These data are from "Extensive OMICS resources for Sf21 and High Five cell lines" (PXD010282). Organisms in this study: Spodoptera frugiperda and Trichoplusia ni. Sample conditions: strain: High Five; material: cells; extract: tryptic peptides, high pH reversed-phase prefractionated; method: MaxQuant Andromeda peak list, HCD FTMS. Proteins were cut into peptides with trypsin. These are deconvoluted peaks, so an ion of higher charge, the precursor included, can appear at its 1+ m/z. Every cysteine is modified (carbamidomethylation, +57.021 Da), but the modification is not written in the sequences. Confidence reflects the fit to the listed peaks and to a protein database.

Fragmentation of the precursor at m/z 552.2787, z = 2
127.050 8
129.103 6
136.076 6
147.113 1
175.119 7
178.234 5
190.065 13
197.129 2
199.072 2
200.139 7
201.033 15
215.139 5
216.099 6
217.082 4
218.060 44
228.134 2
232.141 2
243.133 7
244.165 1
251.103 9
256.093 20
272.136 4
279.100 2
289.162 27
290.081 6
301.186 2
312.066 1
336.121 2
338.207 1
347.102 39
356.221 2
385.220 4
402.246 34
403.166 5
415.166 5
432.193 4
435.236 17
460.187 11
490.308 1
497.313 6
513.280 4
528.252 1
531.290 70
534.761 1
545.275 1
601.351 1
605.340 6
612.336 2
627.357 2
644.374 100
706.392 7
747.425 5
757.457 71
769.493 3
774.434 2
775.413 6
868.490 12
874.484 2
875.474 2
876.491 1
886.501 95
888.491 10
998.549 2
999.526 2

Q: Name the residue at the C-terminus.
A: It is arginine (R).

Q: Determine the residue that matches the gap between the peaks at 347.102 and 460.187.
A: They sit 113.085 apart, and that matches leucine or isoleucine (L/I) (residue mass 113.084).

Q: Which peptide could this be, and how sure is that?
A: GCELLEIGGR (confident, 99%)

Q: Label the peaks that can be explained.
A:
- 175.119: y1 +R
- 232.141: y2 +G
- 289.162: y3 +G
- 402.246: y4 +I
- 531.290: y5 +E
- 644.374: y6 +L
- 757.457: y7 +L
- 886.501: y8 +E
- 218.060: b2 +GC
- 347.102: b3 +E
- 460.187: b4 +L
- 272.136: y3-NH3
- 385.220: y4-NH3
- 513.280: y5-H2O
- 868.490: y8-H2O
- 435.236: y8-NH3++
- 190.065: a2
- 432.193: a4
- 215.139: int. EL-CO
- 228.134: int. IGG
- 243.133: int. EL
- 290.081: int. CE
- 338.207: int. ELL-H2O
- 356.221: int. ELL
- 403.166: int. CEL

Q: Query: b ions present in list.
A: b2, b3 and b4.

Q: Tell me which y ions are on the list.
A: y1, y2, y3, y4, y5, y6, y7 and y8.

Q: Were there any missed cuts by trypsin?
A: Zero.